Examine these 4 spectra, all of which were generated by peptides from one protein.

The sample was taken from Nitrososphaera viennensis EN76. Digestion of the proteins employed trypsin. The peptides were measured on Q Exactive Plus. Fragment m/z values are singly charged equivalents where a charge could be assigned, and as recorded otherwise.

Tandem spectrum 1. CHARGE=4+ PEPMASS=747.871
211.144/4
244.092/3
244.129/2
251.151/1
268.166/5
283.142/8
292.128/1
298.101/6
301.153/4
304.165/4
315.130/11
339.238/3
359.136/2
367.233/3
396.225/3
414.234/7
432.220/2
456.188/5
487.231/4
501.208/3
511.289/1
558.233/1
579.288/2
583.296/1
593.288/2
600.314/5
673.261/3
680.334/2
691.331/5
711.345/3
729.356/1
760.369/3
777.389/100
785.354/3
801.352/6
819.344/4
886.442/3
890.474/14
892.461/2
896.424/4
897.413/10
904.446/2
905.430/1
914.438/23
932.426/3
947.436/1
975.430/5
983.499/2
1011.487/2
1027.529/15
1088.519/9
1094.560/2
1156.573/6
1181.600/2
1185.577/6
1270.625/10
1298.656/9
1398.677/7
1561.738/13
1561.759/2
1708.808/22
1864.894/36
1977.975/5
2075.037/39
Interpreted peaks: y2 at 304.165, y3 at 432.220, y4 at 579.288, y5 at 680.334, y6 at 777.389, y7 at 890.474, y8 at 1027.529, y9 at 1156.573, y10 at 1270.625, y11 at 1398.677, y12 at 1561.738, y13 at 1708.808, y14^2+ at 904.446, y15 at 1864.894, y16 at 1977.975, y17 at 2075.037, y18^2+ at 1094.560, b3 at 315.130, b4 at 501.208, b5 at 558.233, b6 at 673.261, b7 at 801.352, b8 at 914.438, b9 at 1011.487, b11 at 1181.600, y6-NH3 at 760.369, y11-NH3^2+ at 691.331, b3-NH3 at 298.101, b8-H2O at 896.424, b8-NH3 at 897.413, a8 at 886.442, a9 at 983.499, int IP at 211.144, int NE at 244.092, int DK at 244.129, int HI at 251.151, int PIG at 268.166, int YQ at 292.128, int GDK at 301.153, int KIP at 339.238, int WGD at 359.136, int PIGV at 367.233, int GDKI at 414.234, int WGDK at 487.231
Best match: ANEWGDKIPIGVFYQNEHIPTFQER
Posterior probability: 99%

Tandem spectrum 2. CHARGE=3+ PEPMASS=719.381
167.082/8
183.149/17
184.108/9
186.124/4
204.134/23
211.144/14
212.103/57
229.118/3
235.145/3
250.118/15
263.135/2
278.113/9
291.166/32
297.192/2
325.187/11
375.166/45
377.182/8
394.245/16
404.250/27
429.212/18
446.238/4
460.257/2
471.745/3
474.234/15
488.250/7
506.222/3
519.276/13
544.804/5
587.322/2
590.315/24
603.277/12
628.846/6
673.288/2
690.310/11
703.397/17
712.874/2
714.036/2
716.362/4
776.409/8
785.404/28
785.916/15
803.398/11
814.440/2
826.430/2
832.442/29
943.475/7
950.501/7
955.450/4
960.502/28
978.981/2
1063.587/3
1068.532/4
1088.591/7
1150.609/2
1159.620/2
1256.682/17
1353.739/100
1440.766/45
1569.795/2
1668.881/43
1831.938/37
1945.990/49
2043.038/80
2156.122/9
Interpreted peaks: y2 at 204.134, y3 at 291.166, y4 at 404.250, y5 at 519.276, y6 at 590.315, y7 at 703.397, y8 at 832.442, y9 at 960.502, y10 at 1088.591, y10^2+ at 544.804, y11 at 1159.620, y12 at 1256.682, y12^2+ at 628.846, y13 at 1353.739, y14 at 1440.766, y15 at 1569.795, y15^2+ at 785.404, y16 at 1668.881, y17 at 1831.938, y18 at 1945.990, y19 at 2043.038, b2 at 211.144, b3 at 325.187, b4 at 488.250, b5 at 587.322, b6 at 716.362, b7 at 803.398, b10 at 1068.532, y2-H2O at 186.124, y8-H2O at 814.440, y9-NH3 at 943.475, y9-H2O^2+ at 471.745, y15-H2O^2+ at 776.409, y16-NH3^2+ at 826.430, a2 at 183.149, a3 at 297.192, a4 at 460.257, parent at 2156.122, int PN-CO at 184.108, int PN at 212.103, int VE at 229.118, int NY-CO at 250.118, int NY at 278.113, int PNY at 375.166, int NYV at 377.182, int PPAK at 394.245, int PNYV at 474.234, int NYVE at 506.222, int PNYVE at 603.277, int PNYVES at 690.310
Best match: IPNYVESPPAKQEIADLSGK
Posterior probability: 99%

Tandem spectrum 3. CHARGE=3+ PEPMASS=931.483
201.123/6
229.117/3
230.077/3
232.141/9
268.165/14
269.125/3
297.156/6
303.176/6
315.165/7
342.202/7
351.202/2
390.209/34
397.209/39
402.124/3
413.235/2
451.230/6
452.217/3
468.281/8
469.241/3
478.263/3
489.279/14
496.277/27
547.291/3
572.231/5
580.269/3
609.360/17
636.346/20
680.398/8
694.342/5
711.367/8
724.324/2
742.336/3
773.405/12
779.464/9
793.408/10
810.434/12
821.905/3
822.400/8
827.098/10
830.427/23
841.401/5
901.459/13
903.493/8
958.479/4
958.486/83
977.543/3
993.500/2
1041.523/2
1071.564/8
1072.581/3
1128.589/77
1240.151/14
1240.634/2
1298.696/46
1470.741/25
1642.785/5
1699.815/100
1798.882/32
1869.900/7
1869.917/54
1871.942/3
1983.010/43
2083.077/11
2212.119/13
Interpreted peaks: y2 at 232.141, y3 at 303.176, y4 at 390.209, y5 at 489.279, y6 at 636.346, y7 at 773.405, y8 at 830.427, y9 at 901.459, y9^2+ at 451.230, y10 at 958.486, y11 at 1071.564, y12 at 1128.589, y14 at 1298.696, y16 at 1470.741, y18 at 1642.785, y18^2+ at 821.905, y19 at 1699.815, y20 at 1798.882, y21 at 1869.917, y22 at 1983.010, b2 at 201.123, b3 at 315.165, b5 at 469.241, b7 at 711.367, b8 at 810.434, y19-H2O^2+ at 841.401, b3-H2O at 297.156, b5-NH3 at 452.217, b7-NH3 at 694.342, b8-NH3 at 793.408, int EV at 229.117, int GGD at 230.077, int PGL at 268.165, int NPG at 269.125, int LEV at 342.202, int PGLE at 397.209, int PGLEV at 496.277, int PGLEVI at 609.360
Best match: LSNPGLEVIAVGGDGDGLGIGAGHFVSAGR
Posterior probability: 99%

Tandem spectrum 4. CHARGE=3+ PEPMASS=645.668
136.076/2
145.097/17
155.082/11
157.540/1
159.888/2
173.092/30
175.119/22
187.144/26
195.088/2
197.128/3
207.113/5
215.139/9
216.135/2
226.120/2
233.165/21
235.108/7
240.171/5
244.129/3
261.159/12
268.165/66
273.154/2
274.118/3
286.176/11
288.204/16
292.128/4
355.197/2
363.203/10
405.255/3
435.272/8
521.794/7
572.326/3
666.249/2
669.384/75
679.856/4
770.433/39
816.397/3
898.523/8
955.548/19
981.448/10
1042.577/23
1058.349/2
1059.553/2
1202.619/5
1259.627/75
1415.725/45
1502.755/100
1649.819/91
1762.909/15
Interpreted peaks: y1 at 175.119, y2 at 288.204, y3 at 435.272, y4 at 572.326, y5 at 669.384, y6 at 770.433, y7 at 898.523, y8 at 955.548, y9 at 1042.577, y9^2+ at 521.794, y10 at 1202.619, y11 at 1259.627, y12^2+ at 679.856, y13 at 1415.725, y14 at 1502.755, y15 at 1649.819, y16 at 1762.909, b2 at 173.092, b3 at 286.176, b2-H2O at 155.082, b3-H2O at 268.165, a2 at 145.097, int TI-CO at 187.144, int TI-H2O at 197.128, int FS-CO at 207.113, int TI at 215.139, int SGV-H2O at 226.120, int IF-CO at 233.165, int FS at 235.108, int SGV at 244.129, int IF at 261.159, int SGK at 273.154, int FSG-H2O at 274.118, int FSG at 292.128
Best match: ATIFSGVGC[Carbamidomethyl]SGKTPHFIR
Posterior probability: 99%

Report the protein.
2:oxoacid-ferredoxin oxidoreductase, beta subunit (NVIE_029490, A0A060HW13).

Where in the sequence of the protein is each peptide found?
ATIFSGVGCSGKTPHFIR (43-60), LSNPGLEVIAVGGDGDGLGIGAGHFVSAGR (80-109), ANEWGDKIPIGVFYQNEHIPTFQER (258-282), IPNYVESPPAKQEIADLSGK (287-306).

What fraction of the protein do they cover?
Covered residues: 93/325 (29%).